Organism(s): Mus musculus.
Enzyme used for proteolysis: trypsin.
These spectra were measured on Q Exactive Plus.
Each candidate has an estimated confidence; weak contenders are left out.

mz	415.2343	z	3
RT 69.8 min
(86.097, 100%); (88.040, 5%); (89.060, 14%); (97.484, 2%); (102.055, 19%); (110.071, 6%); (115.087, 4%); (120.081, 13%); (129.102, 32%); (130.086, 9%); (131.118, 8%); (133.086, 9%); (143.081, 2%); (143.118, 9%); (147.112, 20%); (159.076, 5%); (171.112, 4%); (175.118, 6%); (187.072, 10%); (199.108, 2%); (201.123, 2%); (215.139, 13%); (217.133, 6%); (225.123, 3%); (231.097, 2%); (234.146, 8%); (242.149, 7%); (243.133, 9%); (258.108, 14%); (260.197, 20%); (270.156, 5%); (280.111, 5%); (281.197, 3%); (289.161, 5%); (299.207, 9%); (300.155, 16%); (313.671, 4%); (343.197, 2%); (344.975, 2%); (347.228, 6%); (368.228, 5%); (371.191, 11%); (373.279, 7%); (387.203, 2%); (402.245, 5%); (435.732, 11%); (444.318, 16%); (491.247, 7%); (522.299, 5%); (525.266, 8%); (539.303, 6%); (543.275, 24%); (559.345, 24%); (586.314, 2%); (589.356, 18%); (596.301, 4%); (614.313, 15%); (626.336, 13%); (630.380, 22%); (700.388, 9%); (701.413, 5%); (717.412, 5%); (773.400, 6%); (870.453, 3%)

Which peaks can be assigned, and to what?
y1 +K (147.112), y2 +L (260.197), y3 +L (373.279), y4 +A (444.318), y5 +D (559.345), y6 +A (630.380), y7 +A (701.413), b3 +KAV (299.207), b5 +DE (543.275), b6 +A (614.313), y1-H2O (129.102), y1-NH3 (130.086), b3-H2O (281.197), b4-NH3 2+ (199.108), b5-H2O (525.266), b6-H2O (596.301), a6 (586.314), int(AA-CO) (115.087), int(AA) (143.081), int(AV-CO) (143.118), int(AD-CO) (159.076), int(AV) (171.112), int(AD) (187.072), int(AAD) (258.108), int(DAL) (300.155), int(ADAL) (371.191), L/I immonium (86.097), D immonium (88.040), E immonium (102.055)

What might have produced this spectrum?
KAVDEAADALLK
Confidence: 99%